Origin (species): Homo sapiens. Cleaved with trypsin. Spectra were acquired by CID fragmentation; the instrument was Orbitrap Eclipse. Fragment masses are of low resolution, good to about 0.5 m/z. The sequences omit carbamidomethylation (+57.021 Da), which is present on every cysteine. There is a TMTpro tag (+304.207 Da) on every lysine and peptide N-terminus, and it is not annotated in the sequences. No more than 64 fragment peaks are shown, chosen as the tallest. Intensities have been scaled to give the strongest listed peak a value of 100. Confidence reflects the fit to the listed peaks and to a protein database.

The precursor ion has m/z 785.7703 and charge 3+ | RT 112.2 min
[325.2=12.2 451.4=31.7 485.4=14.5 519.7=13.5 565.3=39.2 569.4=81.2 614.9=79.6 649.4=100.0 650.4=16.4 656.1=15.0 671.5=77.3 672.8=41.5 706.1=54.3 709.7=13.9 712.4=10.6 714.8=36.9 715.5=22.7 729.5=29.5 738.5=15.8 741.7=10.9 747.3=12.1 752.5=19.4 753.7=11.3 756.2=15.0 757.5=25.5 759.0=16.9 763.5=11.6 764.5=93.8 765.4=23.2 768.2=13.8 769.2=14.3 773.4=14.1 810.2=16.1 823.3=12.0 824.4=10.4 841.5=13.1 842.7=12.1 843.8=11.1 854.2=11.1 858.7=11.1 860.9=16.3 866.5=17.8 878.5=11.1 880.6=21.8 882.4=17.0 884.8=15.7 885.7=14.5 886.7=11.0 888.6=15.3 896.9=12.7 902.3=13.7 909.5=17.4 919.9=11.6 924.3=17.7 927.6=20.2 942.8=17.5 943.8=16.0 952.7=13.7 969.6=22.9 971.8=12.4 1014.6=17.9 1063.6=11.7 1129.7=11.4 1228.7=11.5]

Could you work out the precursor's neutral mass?
2354.289 Da; that is (m/z − 1.00728) times 3.

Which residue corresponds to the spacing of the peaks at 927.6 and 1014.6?
The spacing comes out at 87.0. That corresponds to serine (S), residue mass 87.0.

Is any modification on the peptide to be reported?
Negative.

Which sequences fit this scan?
FQYLLCVLSYDPTK
Posterior probability: 0.99

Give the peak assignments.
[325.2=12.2 [y3²⁺] 451.4=31.7 [y1] 485.4=14.5 [?] 519.7=13.5 [?] 565.3=39.2 [b6²⁺] 569.4=81.2 [?] 614.9=79.6 [b7²⁺] 649.4=100.0 [y3] 650.4=16.4 [y3 13C] 656.1=15.0 [?] 671.5=77.3 [b8²⁺] 672.8=41.5 [?] 706.1=54.3 [b9-H2O²⁺] 709.7=13.9 [?] 712.4=10.6 [?] 714.8=36.9 [b9²⁺] 715.5=22.7 [?] 729.5=29.5 [?] 738.5=15.8 [?] 741.7=10.9 [?] 747.3=12.1 [?] 752.5=19.4 [?] 753.7=11.3 [?] 756.2=15.0 [?] 757.5=25.5 [?] 759.0=16.9 [?] 763.5=11.6 [?] 764.5=93.8 [y4] 765.4=23.2 [y4 13C] 768.2=13.8 [?] 769.2=14.3 [?] 773.4=14.1 [?] 810.2=16.1 [?] 823.3=12.0 [?] 824.4=10.4 [?] 841.5=13.1 [?] 842.7=12.1 [?] 843.8=11.1 [?] 854.2=11.1 [b11²⁺] 858.7=11.1 [?] 860.9=16.3 [?] 866.5=17.8 [?] 878.5=11.1 [?] 880.6=21.8 [?] 882.4=17.0 [?] 884.8=15.7 [?] 885.7=14.5 [?] 886.7=11.0 [?] 888.6=15.3 [y12²⁺] 896.9=12.7 [?] 902.3=13.7 [?] 909.5=17.4 [?] 919.9=11.6 [?] 924.3=17.7 [?] 927.6=20.2 [y5] 942.8=17.5 [?] 943.8=16.0 [?] 952.7=13.7 [y13²⁺ or b5-NH3] 969.6=22.9 [b5] 971.8=12.4 [?] 1014.6=17.9 [y6] 1063.6=11.7 [?] 1129.7=11.4 [b6] 1228.7=11.5 [b7]]

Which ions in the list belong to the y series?
y1, y3, y4, y5, y6 and y12.

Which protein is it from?
Thiopurine S-methyltransferase (TPMT, P51580), residues 178 to 191.

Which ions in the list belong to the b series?
b5, b6, b7, b8, b9 and b11.